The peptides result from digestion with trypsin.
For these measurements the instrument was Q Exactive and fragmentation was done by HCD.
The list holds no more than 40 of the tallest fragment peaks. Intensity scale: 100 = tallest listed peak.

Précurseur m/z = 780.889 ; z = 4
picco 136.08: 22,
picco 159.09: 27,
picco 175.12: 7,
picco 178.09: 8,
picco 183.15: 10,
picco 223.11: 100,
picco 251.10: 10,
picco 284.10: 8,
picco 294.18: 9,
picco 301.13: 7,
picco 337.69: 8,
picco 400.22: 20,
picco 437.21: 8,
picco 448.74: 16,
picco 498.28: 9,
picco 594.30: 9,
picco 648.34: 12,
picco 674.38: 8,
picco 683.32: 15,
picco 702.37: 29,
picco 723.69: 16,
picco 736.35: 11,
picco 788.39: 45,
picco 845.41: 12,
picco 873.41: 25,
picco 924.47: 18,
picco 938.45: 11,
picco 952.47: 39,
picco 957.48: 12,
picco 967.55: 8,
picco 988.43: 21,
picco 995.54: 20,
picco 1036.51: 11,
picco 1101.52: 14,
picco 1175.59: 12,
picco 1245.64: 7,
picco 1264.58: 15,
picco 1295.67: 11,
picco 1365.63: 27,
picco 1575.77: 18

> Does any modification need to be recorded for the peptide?
No.

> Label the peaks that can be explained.
m/z 175.12: y(1)
m/z 736.35: y(5)
m/z 873.41: y(6)
m/z 437.21: y(6)^2
m/z 988.43: y(7)
m/z 1101.52: y(8)
m/z 1264.58: y(9)
m/z 1365.63: y(10)
m/z 683.32: y(10)^2
m/z 1575.77: y(12)
m/z 788.39: y(12)^2
m/z 845.41: y(13)^2
m/z 938.45: y(14)^2
m/z 1036.51: y(16)^2
m/z 723.69: y(17)^3
m/z 957.48: y(23)^3
m/z 251.10: b(2)
m/z 952.47: b(8)
m/z 1245.64: b(11)
m/z 223.11: a(2)
m/z 924.47: a(8)
m/z 294.18: internal PPV
m/z 301.13: internal WN
m/z 594.30: internal PPVWN
m/z 702.37: internal PFRGPF
m/z 136.08: immonium Y
m/z 159.09: immonium W

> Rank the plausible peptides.
SYPFRGPFPPVWNPITYLDHNNFWR
Conf.: confident